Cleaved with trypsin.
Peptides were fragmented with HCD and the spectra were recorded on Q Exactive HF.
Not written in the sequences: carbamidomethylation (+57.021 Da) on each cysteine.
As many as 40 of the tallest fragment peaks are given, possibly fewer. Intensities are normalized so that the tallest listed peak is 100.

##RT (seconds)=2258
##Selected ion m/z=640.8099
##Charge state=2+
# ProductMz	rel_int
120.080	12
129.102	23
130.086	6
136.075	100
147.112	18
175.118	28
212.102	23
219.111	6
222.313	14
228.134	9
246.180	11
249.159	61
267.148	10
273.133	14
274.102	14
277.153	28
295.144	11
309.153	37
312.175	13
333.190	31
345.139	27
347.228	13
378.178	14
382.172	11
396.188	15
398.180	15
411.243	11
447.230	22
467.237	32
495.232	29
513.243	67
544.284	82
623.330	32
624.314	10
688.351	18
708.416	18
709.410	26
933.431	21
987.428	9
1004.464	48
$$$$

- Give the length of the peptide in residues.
  The peptide is 10 residues long.

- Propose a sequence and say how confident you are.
  YLANMNYVHR
Reliability: very strong

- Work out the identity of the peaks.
  immonium Y 136.075, y1 175.118, a2 249.159, b2 277.153, y2 312.175, y3 411.243, y5 688.351, y7 933.431, y8-NH3 987.428, y8 1004.464

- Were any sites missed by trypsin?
  None.

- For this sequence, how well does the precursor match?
  The calculated m/z comes out at 640.8139, for an error of -6.2 ppm.